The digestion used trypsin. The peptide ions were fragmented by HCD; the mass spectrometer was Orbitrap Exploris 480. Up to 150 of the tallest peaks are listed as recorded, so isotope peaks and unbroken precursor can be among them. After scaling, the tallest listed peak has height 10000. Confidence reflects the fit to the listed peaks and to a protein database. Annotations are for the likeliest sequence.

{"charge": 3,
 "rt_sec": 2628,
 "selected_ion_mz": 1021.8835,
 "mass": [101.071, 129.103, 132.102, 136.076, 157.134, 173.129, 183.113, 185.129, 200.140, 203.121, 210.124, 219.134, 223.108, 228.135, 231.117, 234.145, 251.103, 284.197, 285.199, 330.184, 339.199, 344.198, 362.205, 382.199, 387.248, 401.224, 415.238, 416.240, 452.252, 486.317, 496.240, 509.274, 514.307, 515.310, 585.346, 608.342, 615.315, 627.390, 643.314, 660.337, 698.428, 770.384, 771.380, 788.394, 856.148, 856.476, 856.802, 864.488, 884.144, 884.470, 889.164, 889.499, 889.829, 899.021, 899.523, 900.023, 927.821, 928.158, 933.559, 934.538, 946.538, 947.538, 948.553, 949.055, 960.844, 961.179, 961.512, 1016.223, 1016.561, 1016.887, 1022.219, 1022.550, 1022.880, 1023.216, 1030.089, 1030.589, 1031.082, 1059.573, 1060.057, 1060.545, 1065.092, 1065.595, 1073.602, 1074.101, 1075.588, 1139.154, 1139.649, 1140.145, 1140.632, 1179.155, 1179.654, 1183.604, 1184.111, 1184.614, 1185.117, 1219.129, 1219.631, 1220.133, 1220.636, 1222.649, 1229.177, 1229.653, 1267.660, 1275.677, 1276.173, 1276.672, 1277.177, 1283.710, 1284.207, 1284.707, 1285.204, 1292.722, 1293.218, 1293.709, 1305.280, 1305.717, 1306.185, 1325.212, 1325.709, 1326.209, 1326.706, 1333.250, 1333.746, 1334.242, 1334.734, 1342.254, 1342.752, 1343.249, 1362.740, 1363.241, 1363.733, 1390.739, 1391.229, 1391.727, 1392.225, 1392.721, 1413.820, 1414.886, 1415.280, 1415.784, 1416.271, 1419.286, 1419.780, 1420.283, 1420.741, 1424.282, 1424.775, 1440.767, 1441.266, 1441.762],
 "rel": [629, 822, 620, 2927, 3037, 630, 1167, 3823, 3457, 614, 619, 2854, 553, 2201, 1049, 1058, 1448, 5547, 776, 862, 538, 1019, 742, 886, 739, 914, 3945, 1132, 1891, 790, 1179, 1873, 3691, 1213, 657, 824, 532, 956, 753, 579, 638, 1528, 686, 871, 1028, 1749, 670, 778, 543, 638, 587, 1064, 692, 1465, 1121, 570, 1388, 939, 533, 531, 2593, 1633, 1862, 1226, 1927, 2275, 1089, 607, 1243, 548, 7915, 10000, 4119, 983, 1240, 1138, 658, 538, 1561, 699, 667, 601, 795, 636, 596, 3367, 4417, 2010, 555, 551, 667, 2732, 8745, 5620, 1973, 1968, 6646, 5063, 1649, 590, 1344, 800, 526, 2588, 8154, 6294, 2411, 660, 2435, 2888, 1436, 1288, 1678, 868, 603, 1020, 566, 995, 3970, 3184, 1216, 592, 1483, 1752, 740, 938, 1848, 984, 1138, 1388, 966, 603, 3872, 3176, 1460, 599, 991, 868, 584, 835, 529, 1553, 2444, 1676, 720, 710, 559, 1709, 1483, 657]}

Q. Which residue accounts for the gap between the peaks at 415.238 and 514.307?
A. Spacing 99.069 -> valine (V), residue mass 99.068.

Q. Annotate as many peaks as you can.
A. 234.145 is y(2), 362.205 is y(3), 509.274 is y(4), 608.342 is y(5), 946.538 is y(8), 1075.588 is y(9), 1222.649 is y(10), 1183.604 is y(19)²⁺, 1219.129 is y(20)²⁺, 1275.677 is y(21)²⁺, 1325.212 is y(22)²⁺, 185.129 is b(2), 284.197 is b(3), 415.238 is b(4), 514.307 is b(5), 627.390 is b(6), 698.428 is b(7), 129.103 is y(1)-H2O, 157.134 is a(2), 330.184 is VMV internal, 344.198 is IVM internal, 101.071 is immonium Q, 285.199 is b(3) isotope, 416.240 is b(4) isotope, 515.310 is b(5) isotope, 947.538 is y(8) isotope

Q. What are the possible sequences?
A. AIVMVIAPEKFRDEELFEPLQVFQSK [very strong, 99%]

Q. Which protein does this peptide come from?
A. DJ-1/PfpI domain-containing protein (MMP0559, Q6LZR5, Methanococcus maripaludis), residues 3 to 28.

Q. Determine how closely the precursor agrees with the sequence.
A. With a calculated m/z of 1021.8790, the error comes to +4.4 ppm.

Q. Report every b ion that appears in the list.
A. b2, b3, b4, b5, b6 and b7.

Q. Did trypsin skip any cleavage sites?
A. Total missed: 2 (after K10 and R12).